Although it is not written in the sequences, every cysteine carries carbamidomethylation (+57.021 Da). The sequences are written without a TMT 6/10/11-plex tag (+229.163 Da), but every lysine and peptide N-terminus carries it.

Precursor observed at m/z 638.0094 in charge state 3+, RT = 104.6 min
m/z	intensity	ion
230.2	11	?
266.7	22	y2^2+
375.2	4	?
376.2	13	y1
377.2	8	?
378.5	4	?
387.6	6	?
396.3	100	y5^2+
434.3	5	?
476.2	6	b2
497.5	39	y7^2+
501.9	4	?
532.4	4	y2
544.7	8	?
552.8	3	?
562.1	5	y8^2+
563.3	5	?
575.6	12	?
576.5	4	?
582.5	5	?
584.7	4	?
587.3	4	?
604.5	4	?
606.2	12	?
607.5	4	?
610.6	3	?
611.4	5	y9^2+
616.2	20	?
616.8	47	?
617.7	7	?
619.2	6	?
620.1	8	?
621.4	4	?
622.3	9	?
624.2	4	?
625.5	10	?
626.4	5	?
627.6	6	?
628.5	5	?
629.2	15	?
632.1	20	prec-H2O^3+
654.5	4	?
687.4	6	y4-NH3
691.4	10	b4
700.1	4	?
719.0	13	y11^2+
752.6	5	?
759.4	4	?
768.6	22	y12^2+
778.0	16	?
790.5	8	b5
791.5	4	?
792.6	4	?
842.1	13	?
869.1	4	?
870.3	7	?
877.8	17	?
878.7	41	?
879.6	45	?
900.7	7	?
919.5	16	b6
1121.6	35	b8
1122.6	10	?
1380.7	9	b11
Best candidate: FVSQVESDSGDRK
Match probability: 99%
Modified residues: only the fixed ones
Formula: C76[13C]8H136N20[15N]2O28
Monoisotopic mass: 1911.0104 Da
Bond coverage: 8 of 12
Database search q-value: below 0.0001
From protein: Hexokinase-4 (Gck, P17712)
Organism: Rattus norvegicus
Precursor neutral mass: 1911.006 Da
Stretches of unproven order: S3-Q4, S7-D8, S9-D11

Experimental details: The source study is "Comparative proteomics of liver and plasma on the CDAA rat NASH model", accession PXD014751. The sample was sourced from Rattus norvegicus. The sample: strain: Han Wistar (RjHan:WI); time: 12 weeks on diet; diet: CDAA and CSAA animals mixed in one TMT plex. Proteins were proteolysed with trypsin. Recorded with CID fragmentation (instrument: Orbitrap Fusion Lumos). Low-resolution MS/MS; allow 0.5 m/z on fragment masses.